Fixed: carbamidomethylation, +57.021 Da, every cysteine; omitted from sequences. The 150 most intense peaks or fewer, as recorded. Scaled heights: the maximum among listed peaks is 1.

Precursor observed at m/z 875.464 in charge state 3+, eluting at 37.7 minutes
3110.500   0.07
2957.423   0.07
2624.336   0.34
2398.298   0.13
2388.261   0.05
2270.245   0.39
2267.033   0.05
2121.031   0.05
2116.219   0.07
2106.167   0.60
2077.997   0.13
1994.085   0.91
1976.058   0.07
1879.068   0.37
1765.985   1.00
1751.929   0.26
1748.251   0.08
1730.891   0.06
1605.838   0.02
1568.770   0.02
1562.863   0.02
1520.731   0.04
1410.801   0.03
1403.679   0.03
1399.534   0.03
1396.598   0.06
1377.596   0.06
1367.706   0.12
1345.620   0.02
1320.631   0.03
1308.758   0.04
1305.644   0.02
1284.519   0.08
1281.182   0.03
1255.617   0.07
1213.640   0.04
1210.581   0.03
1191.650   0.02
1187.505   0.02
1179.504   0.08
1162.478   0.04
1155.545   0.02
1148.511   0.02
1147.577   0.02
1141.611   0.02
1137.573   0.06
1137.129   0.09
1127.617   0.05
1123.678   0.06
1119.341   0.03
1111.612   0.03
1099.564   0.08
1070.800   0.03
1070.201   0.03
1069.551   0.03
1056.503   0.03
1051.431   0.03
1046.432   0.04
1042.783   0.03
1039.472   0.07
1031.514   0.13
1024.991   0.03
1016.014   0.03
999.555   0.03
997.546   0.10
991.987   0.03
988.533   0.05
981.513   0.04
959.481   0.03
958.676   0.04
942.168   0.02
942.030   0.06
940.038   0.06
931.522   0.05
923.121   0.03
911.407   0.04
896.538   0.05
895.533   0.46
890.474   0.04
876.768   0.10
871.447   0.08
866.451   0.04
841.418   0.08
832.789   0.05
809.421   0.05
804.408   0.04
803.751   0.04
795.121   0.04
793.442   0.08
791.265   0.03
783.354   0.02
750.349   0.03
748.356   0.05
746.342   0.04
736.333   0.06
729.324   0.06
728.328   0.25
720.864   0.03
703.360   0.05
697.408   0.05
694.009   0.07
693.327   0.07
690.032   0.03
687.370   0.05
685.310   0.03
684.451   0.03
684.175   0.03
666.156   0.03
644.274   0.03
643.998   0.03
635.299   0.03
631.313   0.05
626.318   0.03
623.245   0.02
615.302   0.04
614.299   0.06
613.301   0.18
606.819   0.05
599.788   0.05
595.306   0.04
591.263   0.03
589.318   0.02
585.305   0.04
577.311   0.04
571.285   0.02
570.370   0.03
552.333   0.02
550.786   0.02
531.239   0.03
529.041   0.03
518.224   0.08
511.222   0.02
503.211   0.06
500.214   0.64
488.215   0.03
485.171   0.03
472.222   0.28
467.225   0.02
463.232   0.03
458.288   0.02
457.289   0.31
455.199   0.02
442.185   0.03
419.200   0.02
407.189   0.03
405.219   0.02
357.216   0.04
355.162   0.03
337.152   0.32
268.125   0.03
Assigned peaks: [(457.289, "y4"), (570.370, "y5 +L"), (895.533, "y8 +PDL"), (1308.758, "y12"), (1765.985, "y17"), (1879.068, "y18 +L"), (940.038, "y18++"), (1994.085, "y19 +D"), (997.546, "y19++"), (2270.245, "y21 +YL"), (2398.298, "y22 +Q"), (355.162, "b3 +EPQ"), (518.224, "b4 +Y"), (631.313, "b5 +L"), (746.342, "b6 +D"), (1403.679, "b13"), (931.522, "y18-NH3++"), (1976.058, "y19-H2O"), (988.533, "y19-H2O++"), (337.152, "b3-H2O"), (500.214, "b4-H2O"), (613.301, "b5-H2O"), (728.328, "b6-H2O"), (841.418, "b7-H2O"), (458.288, "y4 iso1"), (614.299, "b5-H2O iso1"), (615.302, "b5-H2O iso2"), (896.538, "y8 iso1")]
Top candidate: EPQYLDLPSTATSVNIPDLLPGRK [probable]
Modified residues: none
Molecular formula: C117H190N30O38
Monoisotopic mass: 2623.3857 Da
Share of listed intensity explained: 47%
Source protein: Fibronectin (FN1, P02751)
Protein positions: 762-785
Observed mass: 2623.370 Da
Specificity: one end was not made by the enzyme
Stretches of unproven order: E1-P2, P8-T12, V14-I16, P17-L19, P21-K24

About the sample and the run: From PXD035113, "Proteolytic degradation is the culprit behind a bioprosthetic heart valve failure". Material from Homo sapiens was analysed. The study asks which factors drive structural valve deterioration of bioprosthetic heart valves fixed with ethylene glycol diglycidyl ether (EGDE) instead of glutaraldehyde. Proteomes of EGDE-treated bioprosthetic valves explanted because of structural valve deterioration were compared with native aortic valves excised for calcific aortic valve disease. The proteins had been digested by trypsin. The mass spectrometer was maXis.